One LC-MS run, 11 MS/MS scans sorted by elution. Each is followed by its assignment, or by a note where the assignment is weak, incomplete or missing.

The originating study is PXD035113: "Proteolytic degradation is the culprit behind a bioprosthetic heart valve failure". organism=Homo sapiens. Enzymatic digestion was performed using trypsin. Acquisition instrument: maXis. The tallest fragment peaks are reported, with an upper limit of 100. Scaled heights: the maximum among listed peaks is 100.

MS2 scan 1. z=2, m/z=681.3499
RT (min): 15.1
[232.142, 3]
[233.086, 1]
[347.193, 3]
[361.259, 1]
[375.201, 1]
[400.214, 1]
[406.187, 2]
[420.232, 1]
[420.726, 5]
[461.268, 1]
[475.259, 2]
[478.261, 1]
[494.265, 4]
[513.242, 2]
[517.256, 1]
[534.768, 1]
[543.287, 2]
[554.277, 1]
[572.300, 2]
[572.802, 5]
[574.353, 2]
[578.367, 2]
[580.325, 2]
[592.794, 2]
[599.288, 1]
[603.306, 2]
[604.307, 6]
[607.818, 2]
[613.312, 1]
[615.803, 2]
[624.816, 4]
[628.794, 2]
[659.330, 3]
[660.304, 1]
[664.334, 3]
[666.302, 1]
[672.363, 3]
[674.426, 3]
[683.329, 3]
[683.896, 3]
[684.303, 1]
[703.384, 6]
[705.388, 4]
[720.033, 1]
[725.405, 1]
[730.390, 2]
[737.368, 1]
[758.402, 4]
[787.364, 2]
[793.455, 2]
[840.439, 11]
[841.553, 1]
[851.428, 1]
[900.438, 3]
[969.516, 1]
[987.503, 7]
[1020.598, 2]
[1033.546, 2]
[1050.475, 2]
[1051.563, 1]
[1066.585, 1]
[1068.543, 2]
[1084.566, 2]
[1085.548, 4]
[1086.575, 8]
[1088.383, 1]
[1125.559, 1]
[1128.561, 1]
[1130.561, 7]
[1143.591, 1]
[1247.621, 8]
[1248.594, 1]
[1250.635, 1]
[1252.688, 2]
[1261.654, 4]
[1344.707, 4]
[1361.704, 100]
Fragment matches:
232.142	y2
475.259	y4
604.307	y5
703.384	y6
840.439	y7
420.726	y7^2
987.503	y8
1086.575	y9
1143.591	y10
572.300	y10^2
607.818	y11^2
375.201	b4
659.330	b6
758.402	b7
1130.561	b10
1068.543	y9-H2O
1361.704	precursor
Suggested sequence: FAGVFHVEKN(deam)GR
Assignment confidence: 98%
Close rivals: nothing close

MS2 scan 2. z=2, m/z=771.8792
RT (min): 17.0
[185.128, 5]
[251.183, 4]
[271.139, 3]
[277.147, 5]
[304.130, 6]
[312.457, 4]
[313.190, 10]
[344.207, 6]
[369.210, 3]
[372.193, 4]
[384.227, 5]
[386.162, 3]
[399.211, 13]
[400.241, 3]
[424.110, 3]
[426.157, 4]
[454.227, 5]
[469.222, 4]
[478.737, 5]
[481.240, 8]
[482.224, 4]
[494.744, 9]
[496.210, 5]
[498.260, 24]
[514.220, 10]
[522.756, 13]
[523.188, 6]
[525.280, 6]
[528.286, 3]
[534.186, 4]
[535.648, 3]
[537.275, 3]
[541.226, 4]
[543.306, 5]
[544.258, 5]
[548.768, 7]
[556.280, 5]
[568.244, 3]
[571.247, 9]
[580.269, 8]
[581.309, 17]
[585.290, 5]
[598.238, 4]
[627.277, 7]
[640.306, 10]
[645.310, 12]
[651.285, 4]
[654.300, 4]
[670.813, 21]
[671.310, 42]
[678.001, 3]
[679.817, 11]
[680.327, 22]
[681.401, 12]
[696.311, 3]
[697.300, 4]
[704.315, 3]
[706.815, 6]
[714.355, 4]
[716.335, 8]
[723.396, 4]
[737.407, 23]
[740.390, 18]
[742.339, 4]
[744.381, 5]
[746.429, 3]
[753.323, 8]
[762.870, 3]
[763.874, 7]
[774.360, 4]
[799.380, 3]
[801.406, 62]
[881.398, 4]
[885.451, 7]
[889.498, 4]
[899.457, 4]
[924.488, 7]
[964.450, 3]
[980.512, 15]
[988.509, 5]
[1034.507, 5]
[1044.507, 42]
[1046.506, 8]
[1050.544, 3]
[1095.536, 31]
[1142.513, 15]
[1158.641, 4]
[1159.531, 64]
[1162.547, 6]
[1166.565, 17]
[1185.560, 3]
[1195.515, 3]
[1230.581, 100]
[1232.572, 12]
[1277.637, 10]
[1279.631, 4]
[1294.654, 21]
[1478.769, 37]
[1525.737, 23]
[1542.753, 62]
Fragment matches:
399.211	y3
645.310	y5
744.381	y6
801.406	y7
1044.507	y9
522.756	y9^2
1159.531	y10
580.269	y10^2
1230.581	y11
679.817	y12^2
185.128	b2
313.190	b3
384.227	b4
556.280	b6
742.339	b7
799.380	b8
737.407	y7-CH4SO
980.512	y9-CH4SO
1095.536	y10-CH4SO
1142.513	y10-NH3
1166.565	y11-CH4SO
670.813	y12-H2O^2
671.310	y12-NH3^2
706.815	y13-NH3^2
481.240	b5-H2O
482.224	b5-NH3
881.398	b9-NH3
714.355	a7
762.870	precursor-H2O^2
1542.753	precursor
271.139	internal AQA
Suggested sequence: LAQAN(deam)GWGVM(ox)VSHR
Assignment confidence: 99%
Close rivals: nothing close

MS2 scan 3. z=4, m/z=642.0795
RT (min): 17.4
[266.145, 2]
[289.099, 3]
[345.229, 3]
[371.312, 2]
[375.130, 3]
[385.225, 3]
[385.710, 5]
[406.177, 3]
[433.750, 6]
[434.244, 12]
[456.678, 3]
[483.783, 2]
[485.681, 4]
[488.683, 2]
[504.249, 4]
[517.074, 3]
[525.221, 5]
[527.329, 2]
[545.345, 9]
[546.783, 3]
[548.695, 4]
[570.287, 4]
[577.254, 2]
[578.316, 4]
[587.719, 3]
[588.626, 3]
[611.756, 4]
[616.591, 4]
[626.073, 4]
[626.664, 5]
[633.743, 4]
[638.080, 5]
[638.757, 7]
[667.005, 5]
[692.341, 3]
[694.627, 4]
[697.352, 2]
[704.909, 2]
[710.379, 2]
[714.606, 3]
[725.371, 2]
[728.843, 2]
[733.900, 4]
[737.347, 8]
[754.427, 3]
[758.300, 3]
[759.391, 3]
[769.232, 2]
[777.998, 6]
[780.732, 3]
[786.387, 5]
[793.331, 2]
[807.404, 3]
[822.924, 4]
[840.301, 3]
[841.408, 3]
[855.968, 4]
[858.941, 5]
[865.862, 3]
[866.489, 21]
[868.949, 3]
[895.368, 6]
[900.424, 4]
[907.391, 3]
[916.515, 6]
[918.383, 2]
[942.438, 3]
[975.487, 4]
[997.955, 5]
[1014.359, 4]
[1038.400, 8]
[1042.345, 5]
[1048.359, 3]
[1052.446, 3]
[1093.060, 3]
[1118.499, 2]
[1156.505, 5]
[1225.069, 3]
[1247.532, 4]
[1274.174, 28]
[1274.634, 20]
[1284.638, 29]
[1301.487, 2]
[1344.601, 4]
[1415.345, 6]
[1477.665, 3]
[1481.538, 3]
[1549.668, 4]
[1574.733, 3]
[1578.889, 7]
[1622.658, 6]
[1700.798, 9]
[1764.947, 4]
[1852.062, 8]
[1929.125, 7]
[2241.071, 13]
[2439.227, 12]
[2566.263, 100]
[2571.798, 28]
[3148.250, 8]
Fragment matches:
345.229	y3
545.345	y5
385.225	y7^2
866.489	y8
433.750	y8^2
2241.071	y19
780.732	y20^3
975.487	b8
942.438	b16^2
527.329	y5-H2O
1118.499	b9-NH3
692.341	b11-H2O^2
841.408	b14-H2O^2
Suggested sequence: KPVDEYKDC(cam)H(ox)LAQVPSHTVVAR
Assignment confidence: 30%
Close rivals: nothing close

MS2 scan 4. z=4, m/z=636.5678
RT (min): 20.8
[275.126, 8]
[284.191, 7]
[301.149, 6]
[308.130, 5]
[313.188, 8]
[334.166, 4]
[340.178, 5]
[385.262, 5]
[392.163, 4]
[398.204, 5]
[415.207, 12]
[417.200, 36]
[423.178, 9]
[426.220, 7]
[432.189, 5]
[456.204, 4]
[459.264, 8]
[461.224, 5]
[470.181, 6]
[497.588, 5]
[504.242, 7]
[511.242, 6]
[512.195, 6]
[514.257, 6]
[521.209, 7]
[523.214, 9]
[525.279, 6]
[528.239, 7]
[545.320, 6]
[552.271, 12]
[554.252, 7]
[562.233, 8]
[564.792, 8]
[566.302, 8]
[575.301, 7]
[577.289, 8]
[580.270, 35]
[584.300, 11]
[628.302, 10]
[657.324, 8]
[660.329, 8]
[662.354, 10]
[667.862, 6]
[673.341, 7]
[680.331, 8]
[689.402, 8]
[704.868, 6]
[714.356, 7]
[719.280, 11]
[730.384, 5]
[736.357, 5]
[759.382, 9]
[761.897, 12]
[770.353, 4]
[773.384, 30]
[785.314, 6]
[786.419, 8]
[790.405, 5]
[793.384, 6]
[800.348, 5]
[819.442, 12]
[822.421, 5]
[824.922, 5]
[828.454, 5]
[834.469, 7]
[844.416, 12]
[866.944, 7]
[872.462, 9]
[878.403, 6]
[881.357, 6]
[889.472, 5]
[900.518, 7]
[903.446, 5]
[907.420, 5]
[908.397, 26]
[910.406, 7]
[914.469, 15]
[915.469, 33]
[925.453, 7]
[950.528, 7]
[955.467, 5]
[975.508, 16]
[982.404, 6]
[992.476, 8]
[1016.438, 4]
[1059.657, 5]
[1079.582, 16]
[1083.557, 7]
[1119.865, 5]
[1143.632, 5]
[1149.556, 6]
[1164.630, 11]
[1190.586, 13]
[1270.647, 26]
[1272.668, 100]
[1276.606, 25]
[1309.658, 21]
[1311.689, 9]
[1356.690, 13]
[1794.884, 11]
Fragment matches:
822.421	y7
950.528	y8
1079.582	y9
1309.658	y11
704.868	y12^2
761.897	y13^2
584.300	y15^3
275.126	b2
417.200	b4
580.270	b5
793.384	b7
908.397	b8
511.242	b9^2
1190.586	y10-H2O
866.944	y15-H2O^2
552.271	a5
Suggested sequence: HHAAYVNN(deam)LNVTEEKYQEALAK
Assignment confidence: 65%
Close rivals: HHAAYVN(deam)NLNVTEEKYQEALAK (confidence 30%)
The site of the modification is ambiguous.

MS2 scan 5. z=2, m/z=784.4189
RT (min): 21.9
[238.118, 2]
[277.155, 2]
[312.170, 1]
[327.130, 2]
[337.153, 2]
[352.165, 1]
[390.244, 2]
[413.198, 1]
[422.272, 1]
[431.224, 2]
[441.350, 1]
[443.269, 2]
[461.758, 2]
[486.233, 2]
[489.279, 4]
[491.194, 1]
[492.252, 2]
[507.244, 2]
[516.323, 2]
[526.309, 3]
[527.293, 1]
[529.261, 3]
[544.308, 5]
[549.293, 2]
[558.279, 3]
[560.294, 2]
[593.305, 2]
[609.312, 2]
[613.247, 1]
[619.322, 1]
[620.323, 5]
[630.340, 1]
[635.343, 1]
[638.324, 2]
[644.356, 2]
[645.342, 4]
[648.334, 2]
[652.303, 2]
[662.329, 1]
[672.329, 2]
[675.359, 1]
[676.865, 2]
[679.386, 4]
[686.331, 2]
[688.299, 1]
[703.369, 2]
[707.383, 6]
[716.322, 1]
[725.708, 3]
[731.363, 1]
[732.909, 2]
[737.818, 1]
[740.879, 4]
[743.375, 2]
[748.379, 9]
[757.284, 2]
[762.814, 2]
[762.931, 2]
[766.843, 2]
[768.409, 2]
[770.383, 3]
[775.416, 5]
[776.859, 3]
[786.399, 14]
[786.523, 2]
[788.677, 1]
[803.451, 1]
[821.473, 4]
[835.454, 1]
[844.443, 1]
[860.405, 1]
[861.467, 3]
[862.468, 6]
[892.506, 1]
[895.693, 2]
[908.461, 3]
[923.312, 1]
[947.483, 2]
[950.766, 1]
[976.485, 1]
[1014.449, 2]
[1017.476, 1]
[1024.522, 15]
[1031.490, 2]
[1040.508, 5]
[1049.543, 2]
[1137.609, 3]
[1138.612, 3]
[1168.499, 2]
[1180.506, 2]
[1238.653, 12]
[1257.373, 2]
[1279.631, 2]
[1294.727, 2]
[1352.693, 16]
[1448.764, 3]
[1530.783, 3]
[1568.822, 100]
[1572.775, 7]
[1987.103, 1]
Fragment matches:
489.279	y4
620.323	y5
748.379	y6
861.467	y7
1024.522	y8
1137.609	y9
1238.653	y10
1352.693	y11
676.865	y11^2
431.224	b4
544.308	b5
707.383	b6
731.363	y6-NH3
844.443	y7-NH3
560.294	y9-H2O^2
312.170	b3-H2O
775.416	precursor-H2O^2
1138.612	y9 M+1
Suggested sequence: SKNTLYLQMNSLR
Assignment confidence: 99%
Close rivals: nothing close

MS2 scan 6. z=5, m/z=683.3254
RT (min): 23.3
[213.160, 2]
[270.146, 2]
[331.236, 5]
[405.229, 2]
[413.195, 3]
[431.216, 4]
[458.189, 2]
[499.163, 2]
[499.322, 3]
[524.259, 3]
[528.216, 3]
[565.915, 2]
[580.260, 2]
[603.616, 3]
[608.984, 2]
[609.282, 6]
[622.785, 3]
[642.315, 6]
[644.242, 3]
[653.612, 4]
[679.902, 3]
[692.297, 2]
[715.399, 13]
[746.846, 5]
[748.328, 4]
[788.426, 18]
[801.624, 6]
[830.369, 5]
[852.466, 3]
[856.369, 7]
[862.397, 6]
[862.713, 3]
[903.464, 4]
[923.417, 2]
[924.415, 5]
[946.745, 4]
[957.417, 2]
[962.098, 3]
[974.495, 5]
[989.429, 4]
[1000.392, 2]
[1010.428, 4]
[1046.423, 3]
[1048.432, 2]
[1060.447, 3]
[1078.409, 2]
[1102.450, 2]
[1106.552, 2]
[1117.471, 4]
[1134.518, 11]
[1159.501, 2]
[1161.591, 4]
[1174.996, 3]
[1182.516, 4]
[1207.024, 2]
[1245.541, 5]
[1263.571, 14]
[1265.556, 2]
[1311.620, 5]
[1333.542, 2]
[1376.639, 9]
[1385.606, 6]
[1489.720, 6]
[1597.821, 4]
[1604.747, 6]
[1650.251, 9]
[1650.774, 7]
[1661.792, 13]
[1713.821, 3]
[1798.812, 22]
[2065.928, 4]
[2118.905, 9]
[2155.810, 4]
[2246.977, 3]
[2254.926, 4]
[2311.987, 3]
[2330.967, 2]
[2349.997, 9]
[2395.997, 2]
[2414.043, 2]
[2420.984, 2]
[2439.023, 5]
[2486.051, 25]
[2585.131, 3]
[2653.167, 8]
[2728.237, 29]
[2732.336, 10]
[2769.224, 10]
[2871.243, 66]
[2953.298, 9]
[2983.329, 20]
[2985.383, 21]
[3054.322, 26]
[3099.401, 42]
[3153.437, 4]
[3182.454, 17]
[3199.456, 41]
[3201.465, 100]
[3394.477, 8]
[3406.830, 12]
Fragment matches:
331.236	y3
788.426	y7
903.464	y8
974.495	y9
1134.518	y10
1263.571	y11
1376.639	y12
1489.720	y13
1604.747	y14
1661.792	y15
1798.812	y16
2118.905	y18
1174.996	y20^2
2486.051	y21
2585.131	y22
1385.606	y23^2
2871.243	y24
3099.401	y26
1650.251	y28^2
213.160	b2
603.616	b15^3
1245.541	y11-H2O
2330.967	y20-H2O
3182.454	y27-H2O
431.216	internal TDLT
499.322	internal LTK(cam)V
Suggested sequence: LVTDLTK(cam)VHTEC(cam)C(cam)HGDLLEC(cam)ADDRADLAK
Assignment confidence: 55%
Close rivals: LVTDLTKVH(cam)TEC(cam)C(cam)HGDLLEC(cam)ADDRADLAK (confidence 15%); LVTD(cam)LTKVHTEC(cam)C(cam)HGDLLEC(cam)ADDRADLAK (confidence 10%)
The site of the modification is ambiguous.

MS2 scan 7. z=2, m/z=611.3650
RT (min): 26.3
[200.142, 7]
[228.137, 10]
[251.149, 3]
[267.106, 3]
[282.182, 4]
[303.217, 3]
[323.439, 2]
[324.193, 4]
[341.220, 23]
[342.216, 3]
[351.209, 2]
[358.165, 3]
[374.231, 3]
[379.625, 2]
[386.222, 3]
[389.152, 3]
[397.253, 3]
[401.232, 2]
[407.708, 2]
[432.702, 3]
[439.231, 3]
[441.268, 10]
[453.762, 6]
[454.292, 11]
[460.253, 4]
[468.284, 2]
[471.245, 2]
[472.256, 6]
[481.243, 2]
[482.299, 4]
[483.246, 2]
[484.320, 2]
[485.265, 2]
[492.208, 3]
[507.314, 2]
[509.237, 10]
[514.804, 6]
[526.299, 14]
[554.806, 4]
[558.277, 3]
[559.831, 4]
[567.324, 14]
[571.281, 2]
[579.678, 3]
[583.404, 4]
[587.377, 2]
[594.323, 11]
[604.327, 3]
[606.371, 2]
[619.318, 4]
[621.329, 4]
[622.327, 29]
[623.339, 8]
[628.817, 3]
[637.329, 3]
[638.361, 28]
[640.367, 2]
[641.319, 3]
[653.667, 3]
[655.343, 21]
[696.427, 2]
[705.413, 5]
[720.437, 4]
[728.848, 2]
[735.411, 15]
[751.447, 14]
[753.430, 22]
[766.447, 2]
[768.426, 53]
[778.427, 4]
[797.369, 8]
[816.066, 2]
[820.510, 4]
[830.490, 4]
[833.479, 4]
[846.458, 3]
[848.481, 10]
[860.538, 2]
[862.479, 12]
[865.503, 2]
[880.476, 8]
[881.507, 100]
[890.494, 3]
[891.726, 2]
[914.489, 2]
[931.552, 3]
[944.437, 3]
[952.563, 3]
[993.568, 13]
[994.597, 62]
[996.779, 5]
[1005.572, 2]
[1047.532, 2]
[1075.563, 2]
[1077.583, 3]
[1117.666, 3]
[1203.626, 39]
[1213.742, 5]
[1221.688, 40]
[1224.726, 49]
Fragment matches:
397.253	y3
526.299	y4
655.343	y5
768.426	y6
881.507	y7
994.597	y8
228.137	b2
341.220	b3
696.427	b6
637.329	y5-H2O
324.193	b3-NH3
200.142	a2
485.265	internal ILEE
509.237	internal LEEH
Suggested sequence: NLIILEEHLK
Assignment confidence: 99%
Close rivals: nothing close

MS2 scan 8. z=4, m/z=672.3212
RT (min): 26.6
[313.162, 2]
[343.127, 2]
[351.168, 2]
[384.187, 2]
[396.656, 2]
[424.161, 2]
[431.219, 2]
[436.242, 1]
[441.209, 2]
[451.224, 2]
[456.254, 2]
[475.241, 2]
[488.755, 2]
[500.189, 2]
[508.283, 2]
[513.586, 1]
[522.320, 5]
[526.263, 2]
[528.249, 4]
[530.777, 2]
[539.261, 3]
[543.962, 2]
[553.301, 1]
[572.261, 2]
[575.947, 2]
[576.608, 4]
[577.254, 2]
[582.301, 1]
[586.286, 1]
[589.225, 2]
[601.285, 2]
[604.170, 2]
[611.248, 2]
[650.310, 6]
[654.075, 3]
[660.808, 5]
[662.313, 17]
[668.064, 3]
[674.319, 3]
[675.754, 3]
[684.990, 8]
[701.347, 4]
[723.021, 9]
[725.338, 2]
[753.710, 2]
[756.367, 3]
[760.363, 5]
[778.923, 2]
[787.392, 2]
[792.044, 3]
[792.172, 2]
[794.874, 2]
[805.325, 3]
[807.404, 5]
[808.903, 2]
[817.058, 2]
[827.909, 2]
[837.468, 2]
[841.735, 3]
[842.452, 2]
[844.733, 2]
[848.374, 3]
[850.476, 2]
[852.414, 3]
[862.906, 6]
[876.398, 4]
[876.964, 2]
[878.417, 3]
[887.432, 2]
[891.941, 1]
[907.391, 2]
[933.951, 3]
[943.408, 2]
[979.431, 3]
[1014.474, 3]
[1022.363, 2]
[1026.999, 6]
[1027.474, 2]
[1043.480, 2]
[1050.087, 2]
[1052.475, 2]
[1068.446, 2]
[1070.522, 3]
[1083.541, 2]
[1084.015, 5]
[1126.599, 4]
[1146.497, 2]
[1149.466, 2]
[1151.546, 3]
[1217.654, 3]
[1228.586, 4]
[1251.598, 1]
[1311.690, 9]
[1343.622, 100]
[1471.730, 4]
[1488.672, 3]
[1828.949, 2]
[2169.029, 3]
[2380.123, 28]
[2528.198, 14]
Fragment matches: none made
Suggested sequence: unassigned

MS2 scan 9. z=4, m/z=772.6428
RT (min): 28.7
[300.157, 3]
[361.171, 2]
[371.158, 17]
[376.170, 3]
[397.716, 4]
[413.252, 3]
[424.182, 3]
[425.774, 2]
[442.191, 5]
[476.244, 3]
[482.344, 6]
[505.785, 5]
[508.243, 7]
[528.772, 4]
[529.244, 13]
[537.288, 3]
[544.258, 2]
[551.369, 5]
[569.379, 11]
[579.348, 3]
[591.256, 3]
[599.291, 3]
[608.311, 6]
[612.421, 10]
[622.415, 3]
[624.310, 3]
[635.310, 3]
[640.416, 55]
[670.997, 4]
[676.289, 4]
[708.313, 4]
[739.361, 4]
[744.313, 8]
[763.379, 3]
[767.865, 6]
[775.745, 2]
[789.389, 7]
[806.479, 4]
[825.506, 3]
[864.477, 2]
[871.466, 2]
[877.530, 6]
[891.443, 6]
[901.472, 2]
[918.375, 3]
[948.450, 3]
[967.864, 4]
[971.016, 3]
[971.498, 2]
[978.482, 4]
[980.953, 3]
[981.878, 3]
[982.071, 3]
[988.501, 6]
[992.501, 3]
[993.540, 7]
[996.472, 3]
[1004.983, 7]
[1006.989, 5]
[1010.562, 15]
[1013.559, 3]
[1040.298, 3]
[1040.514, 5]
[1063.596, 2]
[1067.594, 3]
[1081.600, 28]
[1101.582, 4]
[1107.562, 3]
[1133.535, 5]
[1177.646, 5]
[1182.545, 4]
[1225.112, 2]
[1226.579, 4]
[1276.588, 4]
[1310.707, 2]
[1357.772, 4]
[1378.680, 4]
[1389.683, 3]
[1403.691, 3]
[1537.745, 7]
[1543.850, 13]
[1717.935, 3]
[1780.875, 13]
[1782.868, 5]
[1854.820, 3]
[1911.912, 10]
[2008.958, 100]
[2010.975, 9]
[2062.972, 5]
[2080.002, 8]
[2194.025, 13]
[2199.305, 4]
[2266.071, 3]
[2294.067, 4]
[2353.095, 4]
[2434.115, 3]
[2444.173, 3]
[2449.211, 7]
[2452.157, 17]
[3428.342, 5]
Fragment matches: none made
Suggested sequence: no reliable match

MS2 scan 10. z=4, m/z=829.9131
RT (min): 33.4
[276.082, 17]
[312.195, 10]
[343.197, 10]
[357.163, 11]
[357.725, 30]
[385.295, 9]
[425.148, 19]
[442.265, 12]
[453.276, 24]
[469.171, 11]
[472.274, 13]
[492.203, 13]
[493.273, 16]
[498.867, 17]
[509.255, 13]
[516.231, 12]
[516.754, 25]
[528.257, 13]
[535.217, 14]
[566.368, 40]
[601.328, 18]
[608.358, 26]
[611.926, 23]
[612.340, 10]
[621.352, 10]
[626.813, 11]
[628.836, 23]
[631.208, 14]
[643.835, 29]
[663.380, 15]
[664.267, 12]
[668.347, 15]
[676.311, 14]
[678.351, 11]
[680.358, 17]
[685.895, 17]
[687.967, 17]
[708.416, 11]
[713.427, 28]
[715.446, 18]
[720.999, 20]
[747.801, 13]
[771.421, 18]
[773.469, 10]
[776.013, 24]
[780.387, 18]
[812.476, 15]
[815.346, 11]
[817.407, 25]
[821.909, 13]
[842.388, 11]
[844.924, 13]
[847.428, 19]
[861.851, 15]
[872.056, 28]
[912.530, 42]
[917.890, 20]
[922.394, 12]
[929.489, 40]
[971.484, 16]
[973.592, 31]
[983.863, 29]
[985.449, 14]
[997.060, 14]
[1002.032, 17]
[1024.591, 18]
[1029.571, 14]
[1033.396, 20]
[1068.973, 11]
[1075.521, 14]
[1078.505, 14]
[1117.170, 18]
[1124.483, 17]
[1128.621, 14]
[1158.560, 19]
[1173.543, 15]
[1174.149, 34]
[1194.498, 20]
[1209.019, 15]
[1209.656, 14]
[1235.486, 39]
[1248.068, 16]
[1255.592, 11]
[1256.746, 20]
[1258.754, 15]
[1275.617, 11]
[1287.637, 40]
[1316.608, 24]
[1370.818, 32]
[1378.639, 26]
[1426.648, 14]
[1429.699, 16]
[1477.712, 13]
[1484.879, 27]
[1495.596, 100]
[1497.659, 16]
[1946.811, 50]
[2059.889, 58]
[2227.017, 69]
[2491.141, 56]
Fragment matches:
566.368	y5
713.427	y6
973.592	y8
1256.746	y11
685.895	y13^2
608.358	y17^3
535.217	b9^2
747.801	b13^2
498.867	b13^3
611.926	b16^3
2491.141	b23
2227.017	b21-H2O
Suggested sequence: SC(cam)DKT(-h2o)HTC(cam)PPC(cam)PAPELLGGPSVFLFPPKPK
Assignment confidence: 10%
Close rivals: SC(cam)DKTHT(-h2o)C(cam)PPC(cam)PAPELLGGPSVFLFPPKPK (confidence 10%); S(-h2o)C(cam)DKTHTC(cam)PPC(cam)PAPELLGGPSVFLFPPKPK (confidence 10%); SC(cam)D(-h2o)KTHTC(cam)PPC(cam)PAPELLGGPSVFLFPPKPK (confidence 5%)
The site of the modification is ambiguous.

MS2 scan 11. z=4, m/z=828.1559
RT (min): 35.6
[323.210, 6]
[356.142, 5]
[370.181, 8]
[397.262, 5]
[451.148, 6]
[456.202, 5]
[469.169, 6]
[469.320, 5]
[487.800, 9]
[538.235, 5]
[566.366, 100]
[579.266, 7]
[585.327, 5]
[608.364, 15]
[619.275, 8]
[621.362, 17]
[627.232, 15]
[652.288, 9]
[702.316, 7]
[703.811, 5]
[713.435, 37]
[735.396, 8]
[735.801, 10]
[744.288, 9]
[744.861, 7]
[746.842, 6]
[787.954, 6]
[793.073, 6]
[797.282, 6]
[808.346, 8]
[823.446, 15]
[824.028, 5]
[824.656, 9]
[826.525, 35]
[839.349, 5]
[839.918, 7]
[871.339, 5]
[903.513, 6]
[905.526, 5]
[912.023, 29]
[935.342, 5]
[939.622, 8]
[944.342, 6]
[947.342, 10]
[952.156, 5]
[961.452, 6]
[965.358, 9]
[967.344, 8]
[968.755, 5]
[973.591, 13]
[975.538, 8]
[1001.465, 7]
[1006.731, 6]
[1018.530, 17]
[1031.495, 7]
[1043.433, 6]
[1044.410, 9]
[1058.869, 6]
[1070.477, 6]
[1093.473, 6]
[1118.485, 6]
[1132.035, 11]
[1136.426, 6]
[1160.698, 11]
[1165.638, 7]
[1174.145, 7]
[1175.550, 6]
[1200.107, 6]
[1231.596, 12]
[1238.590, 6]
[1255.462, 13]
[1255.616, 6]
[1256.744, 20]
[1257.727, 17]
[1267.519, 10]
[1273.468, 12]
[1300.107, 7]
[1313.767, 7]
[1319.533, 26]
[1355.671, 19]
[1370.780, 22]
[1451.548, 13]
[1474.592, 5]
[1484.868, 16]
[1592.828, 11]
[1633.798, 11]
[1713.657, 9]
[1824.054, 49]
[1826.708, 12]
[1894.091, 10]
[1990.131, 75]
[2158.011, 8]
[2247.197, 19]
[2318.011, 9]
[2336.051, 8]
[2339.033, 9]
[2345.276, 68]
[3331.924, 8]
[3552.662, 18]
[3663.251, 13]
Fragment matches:
469.320	y4
566.366	y5
713.435	y6
826.525	y7
973.591	y8
1256.744	y11
1313.767	y12
1370.780	y13
912.023	y17^2
608.364	y17^3
1894.091	y18
744.288	b13^2
1713.657	b15
903.513	y17-NH3^2
323.210	internal PPK
621.362	internal PAPELL
Suggested sequence: SC(triox)DTPPPC(cam)PRC(cam)PAPELLGGPSVFLFPPKPK
Assignment confidence: 30%
Close rivals: nothing close